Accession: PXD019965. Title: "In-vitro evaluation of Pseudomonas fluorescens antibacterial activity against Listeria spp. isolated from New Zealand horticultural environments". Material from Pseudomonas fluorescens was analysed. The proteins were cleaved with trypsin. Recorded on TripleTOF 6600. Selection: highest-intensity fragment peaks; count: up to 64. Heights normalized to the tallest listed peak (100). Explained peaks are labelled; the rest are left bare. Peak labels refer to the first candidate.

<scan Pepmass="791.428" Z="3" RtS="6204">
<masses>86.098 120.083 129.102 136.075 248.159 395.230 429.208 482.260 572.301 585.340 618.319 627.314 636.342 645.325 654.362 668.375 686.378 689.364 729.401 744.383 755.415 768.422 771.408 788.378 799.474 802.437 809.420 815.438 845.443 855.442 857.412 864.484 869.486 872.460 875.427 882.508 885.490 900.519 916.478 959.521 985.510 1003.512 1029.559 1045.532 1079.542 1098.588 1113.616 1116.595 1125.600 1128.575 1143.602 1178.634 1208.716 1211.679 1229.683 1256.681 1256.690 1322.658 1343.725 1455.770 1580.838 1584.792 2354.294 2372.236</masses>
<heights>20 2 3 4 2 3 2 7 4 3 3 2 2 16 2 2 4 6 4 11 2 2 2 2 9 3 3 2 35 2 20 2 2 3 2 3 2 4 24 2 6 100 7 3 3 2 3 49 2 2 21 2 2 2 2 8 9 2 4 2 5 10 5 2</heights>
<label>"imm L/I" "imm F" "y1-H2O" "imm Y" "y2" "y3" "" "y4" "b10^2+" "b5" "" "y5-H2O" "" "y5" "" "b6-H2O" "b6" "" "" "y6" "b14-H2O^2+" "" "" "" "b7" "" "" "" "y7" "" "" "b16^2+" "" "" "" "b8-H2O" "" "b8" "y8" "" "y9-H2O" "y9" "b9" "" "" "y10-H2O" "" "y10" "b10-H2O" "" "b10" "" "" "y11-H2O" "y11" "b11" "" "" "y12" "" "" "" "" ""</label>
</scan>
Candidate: KQQSLTLTENLLSATVYSFTK
Assignment confidence: 99%
Could also be: none in contention
Modified residues: none
Monoisotopic mass: 2371.2635 Da
Cleavages seen: 15 of 20
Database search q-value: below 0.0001
From protein: Xanthine phosphoribosyltransferase (xpt, Q3K4P7)
Residues: 81-101
Taxon: Pseudomonas fluorescens
Measured neutral mass: 2371.262 Da
Order not fixed by the main ion series: K1-L5, T20-K21